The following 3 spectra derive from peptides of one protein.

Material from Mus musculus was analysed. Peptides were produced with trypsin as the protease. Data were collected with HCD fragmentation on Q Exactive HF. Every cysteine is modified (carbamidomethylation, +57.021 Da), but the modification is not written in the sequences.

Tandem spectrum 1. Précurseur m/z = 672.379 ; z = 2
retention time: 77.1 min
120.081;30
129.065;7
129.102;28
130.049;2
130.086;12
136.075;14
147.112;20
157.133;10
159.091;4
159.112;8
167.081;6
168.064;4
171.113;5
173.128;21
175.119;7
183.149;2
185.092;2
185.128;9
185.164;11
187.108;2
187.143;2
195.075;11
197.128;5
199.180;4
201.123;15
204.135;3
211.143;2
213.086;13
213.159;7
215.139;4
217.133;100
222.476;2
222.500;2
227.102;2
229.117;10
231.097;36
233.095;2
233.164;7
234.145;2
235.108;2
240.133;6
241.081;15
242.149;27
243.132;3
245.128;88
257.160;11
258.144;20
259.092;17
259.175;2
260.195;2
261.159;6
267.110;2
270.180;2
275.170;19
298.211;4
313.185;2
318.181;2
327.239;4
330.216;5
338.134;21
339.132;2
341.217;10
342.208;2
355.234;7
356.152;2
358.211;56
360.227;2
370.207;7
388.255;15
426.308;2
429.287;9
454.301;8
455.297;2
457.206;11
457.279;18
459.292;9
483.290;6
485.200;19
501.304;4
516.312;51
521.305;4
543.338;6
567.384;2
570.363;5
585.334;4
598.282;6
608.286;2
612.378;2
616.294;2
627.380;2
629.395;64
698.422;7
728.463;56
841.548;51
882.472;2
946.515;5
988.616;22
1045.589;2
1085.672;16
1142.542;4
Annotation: {"147.112": "y1", "275.170": "y2", "388.255": "y3", "459.292": "y4", "516.312": "y5", "629.395": "y6", "728.463": "y7", "841.548": "y8", "988.616": "y9", "1085.672": "y10", "543.338": "y10 2+", "259.092": "b2", "616.294": "b5", "129.102": "y1-H2O", "130.086": "y1-NH3", "257.160": "y2-H2O", "258.144": "y2-NH3", "241.081": "b2-H2O", "338.134": "b3-H2O", "485.200": "b4-H2O", "598.282": "b5-H2O", "231.097": "a2", "129.065": "GA internal", "157.133": "AL-CO internal", "171.113": "IG internal", "185.128": "AL internal", "185.164": "LV-CO internal", "213.159": "LV internal", "217.133": "PF-CO internal", "227.102": "EP internal", "233.164": "FL-CO internal", "242.149": "LQ internal", "245.128": "PF internal", "261.159": "FL internal", "270.180": "VIG internal", "313.185": "ALQ internal", "341.217": "VIGA internal", "355.234": "IGAL internal", "358.211": "PFL internal", "360.227": "FLV internal", "370.207": "GALQ internal", "457.279": "PFLV internal", "570.363": "PFLVI internal", "120.081": "Imm-F"}
Candidate sequences:
1. EEPFLVIGALQK | 0.99

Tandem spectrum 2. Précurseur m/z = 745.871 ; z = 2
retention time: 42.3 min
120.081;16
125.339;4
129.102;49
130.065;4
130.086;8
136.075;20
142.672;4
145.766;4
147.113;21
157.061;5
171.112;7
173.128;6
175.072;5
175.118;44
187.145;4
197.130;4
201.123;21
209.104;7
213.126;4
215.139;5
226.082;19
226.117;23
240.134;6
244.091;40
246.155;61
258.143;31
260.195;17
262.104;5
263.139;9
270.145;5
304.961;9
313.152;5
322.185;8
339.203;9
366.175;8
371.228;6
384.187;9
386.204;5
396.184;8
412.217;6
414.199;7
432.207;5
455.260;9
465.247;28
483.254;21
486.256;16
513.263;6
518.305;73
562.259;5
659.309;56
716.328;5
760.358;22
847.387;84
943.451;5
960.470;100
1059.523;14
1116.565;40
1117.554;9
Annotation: {"175.118": "y1", "246.155": "y2", "562.259": "y5", "659.309": "y6", "760.358": "y7", "847.387": "y8", "960.470": "y9", "1059.523": "y10", "1116.565": "y11", "175.072": "b2", "262.104": "b3", "432.207": "b5", "943.451": "y9-NH3", "157.061": "b2-H2O", "244.091": "b3-H2O", "414.199": "b5-H2O", "513.263": "b6-H2O", "171.112": "LG internal", "173.128": "SL-CO internal", "201.123": "SL internal", "240.134": "SLG-H2O internal", "258.143": "SLG internal"}
Candidate sequences:
1. SSSLGVLSTPSNDAR | 0.99

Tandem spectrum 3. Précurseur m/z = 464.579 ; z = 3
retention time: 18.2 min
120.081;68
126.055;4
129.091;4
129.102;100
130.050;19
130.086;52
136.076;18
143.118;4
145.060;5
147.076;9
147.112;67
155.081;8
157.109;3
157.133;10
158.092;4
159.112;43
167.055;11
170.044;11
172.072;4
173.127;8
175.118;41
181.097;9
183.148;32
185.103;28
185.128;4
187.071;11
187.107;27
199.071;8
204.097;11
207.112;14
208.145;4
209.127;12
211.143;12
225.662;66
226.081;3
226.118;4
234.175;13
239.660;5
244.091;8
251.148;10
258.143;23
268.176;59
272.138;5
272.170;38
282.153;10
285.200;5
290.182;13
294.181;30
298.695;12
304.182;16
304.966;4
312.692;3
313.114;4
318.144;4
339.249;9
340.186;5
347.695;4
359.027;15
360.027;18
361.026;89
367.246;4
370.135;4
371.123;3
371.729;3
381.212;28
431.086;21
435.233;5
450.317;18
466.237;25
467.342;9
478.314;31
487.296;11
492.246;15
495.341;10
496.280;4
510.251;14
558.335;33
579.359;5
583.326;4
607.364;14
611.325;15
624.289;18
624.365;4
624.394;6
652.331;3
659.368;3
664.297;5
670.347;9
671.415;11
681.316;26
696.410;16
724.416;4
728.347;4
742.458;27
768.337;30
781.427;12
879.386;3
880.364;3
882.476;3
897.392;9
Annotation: {"147.112": "y1", "294.181": "y2", "381.212": "y3", "510.251": "y4", "624.289": "y5", "681.316": "y6", "768.337": "y7", "897.392": "y8", "285.200": "b2", "495.341": "b4", "624.394": "b5", "312.692": "b5 2+", "882.476": "b8", "129.102": "y1-H2O", "130.086": "y1-NH3", "492.246": "y4-H2O", "664.297": "y6-NH3", "879.386": "y8-H2O", "880.364": "y8-NH3", "268.176": "b2-NH3", "478.314": "b4-NH3", "239.660": "b4-NH3 2+", "607.364": "b5-NH3", "304.182": "b5-NH3 2+", "347.695": "b6-NH3 2+", "467.342": "a4", "340.186": "PLE internal", "367.246": "RPL internal", "120.081": "Imm-F"}
Candidate sequences:
1. KRPLESGNESFK | 0.99

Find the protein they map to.
Transcription initiation factor TFIID subunit 4B (Taf4b, G5E8Z2).

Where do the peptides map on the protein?
SSSLGVLSTPSNDAR (223-237), EEPFLVIGALQK (640-651), KRPLESGNESFK (788-799).

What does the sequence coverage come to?
covered=39; length=850 residues; coverage=5%